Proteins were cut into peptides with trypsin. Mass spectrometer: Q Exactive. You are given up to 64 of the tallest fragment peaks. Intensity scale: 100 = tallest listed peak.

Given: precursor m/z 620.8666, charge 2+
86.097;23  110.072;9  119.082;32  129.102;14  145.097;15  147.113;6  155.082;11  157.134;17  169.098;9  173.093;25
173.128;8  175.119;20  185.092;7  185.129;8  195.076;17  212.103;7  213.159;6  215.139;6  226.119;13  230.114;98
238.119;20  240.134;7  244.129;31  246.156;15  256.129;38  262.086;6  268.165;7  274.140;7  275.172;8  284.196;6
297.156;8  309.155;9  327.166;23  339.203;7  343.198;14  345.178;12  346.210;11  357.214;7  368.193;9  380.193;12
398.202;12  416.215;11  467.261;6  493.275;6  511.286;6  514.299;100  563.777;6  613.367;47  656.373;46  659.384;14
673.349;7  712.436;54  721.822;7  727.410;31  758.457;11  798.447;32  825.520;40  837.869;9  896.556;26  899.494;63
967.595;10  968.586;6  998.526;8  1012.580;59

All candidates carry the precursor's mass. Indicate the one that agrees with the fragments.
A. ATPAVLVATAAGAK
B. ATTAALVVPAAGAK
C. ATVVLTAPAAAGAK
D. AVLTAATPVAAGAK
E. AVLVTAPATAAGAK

Candidate B.

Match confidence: very strong
Peaks accounted for:
86.097: immonium L/I
129.102: y1-H2O
145.097: a2
147.113: y1
155.082: b2-H2O
173.093: b2
226.119: internal TAA-H2O
240.134: internal PAA
244.129: internal TAA
256.129: b3-H2O
268.165: internal VPA
274.140: b3
275.172: y3
284.196: internal ALV
297.156: internal PAAG
327.166: b4-H2O
339.203: internal VPAA
345.178: b4
346.210: y4
357.214: internal TAAL
368.193: internal PAAGA
398.202: b5-H2O
416.215: b5
511.286: b6-H2O
514.299: y6
613.367: y7
712.436: y8
825.520: y9
896.556: y10
967.595: y11
Probable co-eluting peptide: TQLTAAPLAEAR, charge 2, m/z 621.35; its peaks: y1 175.119, b2 230.114, y2 246.156, b3 343.198, y6 656.373, y7 727.410, y8 798.447, y9 899.494, y10 1012.580